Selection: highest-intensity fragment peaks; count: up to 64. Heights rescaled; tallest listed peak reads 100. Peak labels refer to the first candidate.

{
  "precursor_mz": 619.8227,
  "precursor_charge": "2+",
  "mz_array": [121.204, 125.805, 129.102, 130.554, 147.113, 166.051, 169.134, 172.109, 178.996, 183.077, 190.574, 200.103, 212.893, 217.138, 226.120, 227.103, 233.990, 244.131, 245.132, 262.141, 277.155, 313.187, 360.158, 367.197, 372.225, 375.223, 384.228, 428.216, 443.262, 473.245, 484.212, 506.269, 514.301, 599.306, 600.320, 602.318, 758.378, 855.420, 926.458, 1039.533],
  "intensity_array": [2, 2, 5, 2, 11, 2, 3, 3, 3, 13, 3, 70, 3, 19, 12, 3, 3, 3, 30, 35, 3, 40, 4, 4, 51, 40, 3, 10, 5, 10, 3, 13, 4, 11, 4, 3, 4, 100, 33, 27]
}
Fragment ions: 855.420 y8 | 200.103 b2 | 372.225 y3 | 313.187 b3 | 926.458 y9 | 1039.533 y10 | 183.077 b2-NH3 | 226.120 int(PQ) | 147.113 y1 | 428.216 y8++ | 443.262 y4 | 129.102 y1-H2O | 514.301 y5 | 758.378 y7 | 367.197 b4-NH3 | 172.109 a2 | 227.103 int(PE) | 384.228 b4
Candidate: AQLAPEDAAPQK, probability 99%
Precursor error: +0.5 ppm
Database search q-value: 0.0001
Source protein: histidine--tRNA ligase (LOC113508450, A0A7E5X2A1)
Precursor neutral mass: 1237.631 Da
Residues whose order the peaks leave open: A1-Q2, E6-D7, P10-Q11

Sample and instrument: Organisms in this study: Spodoptera frugiperda and Trichoplusia ni. The enzyme used for digestion was trypsin. Peaks come from MaxQuant's processed lists, in which most multiply charged fragments are given as 1+.